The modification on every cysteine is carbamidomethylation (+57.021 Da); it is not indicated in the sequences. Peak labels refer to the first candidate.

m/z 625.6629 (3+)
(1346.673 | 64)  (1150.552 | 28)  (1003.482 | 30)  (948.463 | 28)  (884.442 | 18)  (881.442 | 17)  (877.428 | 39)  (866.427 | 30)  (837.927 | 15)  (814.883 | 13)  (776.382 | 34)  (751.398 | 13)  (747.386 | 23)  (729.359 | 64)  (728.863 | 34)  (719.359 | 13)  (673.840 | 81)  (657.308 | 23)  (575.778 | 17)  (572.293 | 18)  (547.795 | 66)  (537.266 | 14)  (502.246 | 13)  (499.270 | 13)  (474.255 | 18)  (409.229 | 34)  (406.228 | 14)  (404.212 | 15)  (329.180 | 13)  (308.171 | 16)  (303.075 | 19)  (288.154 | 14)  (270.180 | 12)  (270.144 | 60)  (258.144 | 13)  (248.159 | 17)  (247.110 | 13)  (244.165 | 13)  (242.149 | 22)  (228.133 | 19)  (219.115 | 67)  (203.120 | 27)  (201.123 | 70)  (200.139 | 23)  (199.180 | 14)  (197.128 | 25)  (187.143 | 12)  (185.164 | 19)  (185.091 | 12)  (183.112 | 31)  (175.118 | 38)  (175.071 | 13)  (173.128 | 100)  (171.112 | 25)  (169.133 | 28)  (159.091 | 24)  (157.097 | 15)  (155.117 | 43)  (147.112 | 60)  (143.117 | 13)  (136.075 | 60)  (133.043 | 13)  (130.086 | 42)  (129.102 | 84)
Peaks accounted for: 129.102 = y(1)-H2O, 130.086 = y(1)-NH3, 147.112 = y(1), 169.133 = internal PV-CO, 173.128 = a(2), 175.071 = internal SS, 183.112 = b(2)-H2O, 197.128 = internal PV, 201.123 = b(2), 242.149 = internal IQ, 248.159 = y(2), 270.144 = b(3)-H2O, 288.154 = b(3), 329.180 = internal SIQ, 406.228 = y(4), 502.246 = y(9)++, 537.266 = y(5), 575.778 = y(10)++, 673.840 = y(12)++, 728.863 = y(13)-H2O++, 729.359 = y(13)-NH3++, 751.398 = y(7), 837.927 = y(15)++, 866.427 = y(8), 881.442 = y(16)++, 1003.482 = y(9), 1150.552 = y(10), 1346.673 = y(12)
Best candidate: ISSIQPVFHDTLMGTTK
Assignment confidence: 0.99
Elemental formula: C83H135N21O26S; Calculated mass: 1873.9608 Da; Error: +3.2 ppm; Matched intensity: 54%; Source protein: Crystallin beta-gamma domain containing 1a (crybg1a, A0A671W128); Species: Sparus aurata; Precursor neutral mass: 1873.967 Da; Order taken from the database: I4-Q5, P6-V7, T11-L12, G14-T15
Probable second peptide in the scan: TPSSPVSCLATGFYPHR, charge 3, m/z 626.31; its peaks: 175.118 = y(1), 409.229 = y(3), 572.293 = y(4), 719.359 = y(5), 776.382 = y(6), 877.428 = y(7), 948.463 = y(8)

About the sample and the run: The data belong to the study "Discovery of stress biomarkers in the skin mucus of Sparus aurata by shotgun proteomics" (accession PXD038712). The specimen is from Sparus aurata. Recorded for this sample: material: skin mucus; treatment: hypoxia. Proteins were digested with trypsin. The data come from Q Exactive.